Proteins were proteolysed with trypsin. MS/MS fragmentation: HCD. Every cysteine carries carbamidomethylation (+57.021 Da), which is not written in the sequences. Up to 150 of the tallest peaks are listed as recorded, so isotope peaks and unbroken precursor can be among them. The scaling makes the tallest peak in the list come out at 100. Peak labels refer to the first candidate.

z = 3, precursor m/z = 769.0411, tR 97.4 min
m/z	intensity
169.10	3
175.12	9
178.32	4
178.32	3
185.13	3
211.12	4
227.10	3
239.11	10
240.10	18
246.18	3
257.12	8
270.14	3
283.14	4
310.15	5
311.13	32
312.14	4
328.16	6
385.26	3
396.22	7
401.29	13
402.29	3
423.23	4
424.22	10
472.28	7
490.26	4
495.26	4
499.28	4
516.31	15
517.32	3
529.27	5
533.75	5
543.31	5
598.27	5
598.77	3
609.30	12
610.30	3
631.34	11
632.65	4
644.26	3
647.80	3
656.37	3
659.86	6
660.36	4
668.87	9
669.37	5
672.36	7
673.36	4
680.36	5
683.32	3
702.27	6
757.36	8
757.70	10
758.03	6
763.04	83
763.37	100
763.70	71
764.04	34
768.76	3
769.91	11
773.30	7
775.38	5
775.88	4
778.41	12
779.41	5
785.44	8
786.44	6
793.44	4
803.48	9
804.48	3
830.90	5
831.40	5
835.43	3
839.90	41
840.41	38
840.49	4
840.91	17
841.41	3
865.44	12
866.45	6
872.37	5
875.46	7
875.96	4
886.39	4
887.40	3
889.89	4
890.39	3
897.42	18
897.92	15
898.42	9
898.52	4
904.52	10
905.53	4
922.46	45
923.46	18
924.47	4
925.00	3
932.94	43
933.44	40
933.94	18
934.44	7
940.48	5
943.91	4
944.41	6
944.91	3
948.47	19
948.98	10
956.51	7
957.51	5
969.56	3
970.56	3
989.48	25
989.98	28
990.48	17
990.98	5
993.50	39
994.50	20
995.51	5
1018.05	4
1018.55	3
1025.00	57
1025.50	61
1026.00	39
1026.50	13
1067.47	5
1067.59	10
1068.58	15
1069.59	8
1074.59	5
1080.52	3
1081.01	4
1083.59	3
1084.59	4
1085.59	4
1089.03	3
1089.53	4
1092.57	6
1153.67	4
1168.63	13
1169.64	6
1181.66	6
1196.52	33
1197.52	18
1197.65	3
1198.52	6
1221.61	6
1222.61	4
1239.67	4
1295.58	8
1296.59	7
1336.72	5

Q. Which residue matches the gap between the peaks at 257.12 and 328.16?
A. The residue mass of alanine (A) is 71.04, which matches the gap of 71.04.

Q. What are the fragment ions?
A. 175.12 is y1 +R | 401.29 is y3 +LI | 516.31 is y4 +D | 631.34 is y5 +D | 778.41 is y6 +F | 865.44 is y7 +S | 922.46 is y8 +G | 993.50 is y9 +A | 1092.57 is y10 +V | 1221.61 is y11 +E | 775.38 is y14++ +RGD | 839.90 is y15++ +E | 897.42 is y16++ +D | 932.94 is y17++ +A | 989.48 is y18++ +L | 1025.00 is y19++ +A | 1089.03 is y20++ +Q | 257.12 is b2 +QQ | 328.16 is b3 +A | 830.90 is y15-H2O++ | 1080.52 is y20-NH3++ | 239.11 is b2-H2O | 240.10 is b2-NH3 | 310.15 is b3-H2O | 311.13 is b3-NH3 | 423.23 is b4-H2O | 424.22 is b4-NH3 | 495.26 is b5-NH3 | 609.30 is b6-H2O | 1067.47 is b10-NH3 | 533.75 is b10-H2O++ | 1196.52 is b11-NH3 | 598.27 is b11-H2O++ | 1295.58 is b12-NH3 | 647.80 is b12-H2O++ | 683.32 is b13-H2O++ | 886.39 is b17-H2O++ | 943.91 is b18-H2O++ | 763.04 is p-H2O+++ | 185.13 is int. AL | 312.14 is b3-NH3 M+1 | 402.29 is y3 M+1 | 517.32 is y4 M+1 | 598.77 is b11-H2O++ M+1 | 610.30 is b6-H2O M+1 | 763.37 is p-H2O+++ M+1 | 763.70 is p-H2O+++ M+2 | 764.04 is p-H2O+++ M+3 | 775.88 is y14++ M+1 | 779.41 is y6 M+1 | 831.40 is y15-H2O++ M+1 | 840.41 is y15++ M+1 | 840.91 is y15++ M+2 | 841.41 is y15++ M+3 | 866.45 is y7 M+1 | 897.92 is y16++ M+1 | 898.42 is y16++ M+2 | 923.46 is y8 M+1 | 924.47 is y8 M+2 | 933.44 is y17++ M+1 | 933.94 is y17++ M+2 | 934.44 is y17++ M+3 | 944.41 is b18-H2O++ M+1 | 944.91 is b18-H2O++ M+2 | 989.98 is y18++ M+1 | 990.48 is y18++ M+2 | 990.98 is y18++ M+3 | 994.50 is y9 M+1 | 995.51 is y9 M+2 | 1025.50 is y19++ M+1 | 1026.00 is y19++ M+2 | 1026.50 is y19++ M+3 | 1081.01 is y20-NH3++ M+1 | 1089.53 is y20++ M+1 | 1197.52 is b11-NH3 M+1 | 1198.52 is b11-NH3 M+2 | 1222.61 is y11 M+1 | 1296.59 is b12-NH3 M+1

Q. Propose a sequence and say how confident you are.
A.
1. QQALADERGDEVAGSFDDLIR (high, 99%)
Probable second peptide in the scan: SNPATYTGLFTPIR/2 at m/z 769.41, with 385.26 is y3 | 803.48 is y7 | 904.52 is y8 | 1067.59 is y9 | 1168.63 is y10 | 1239.67 is y11 | 1336.72 is y12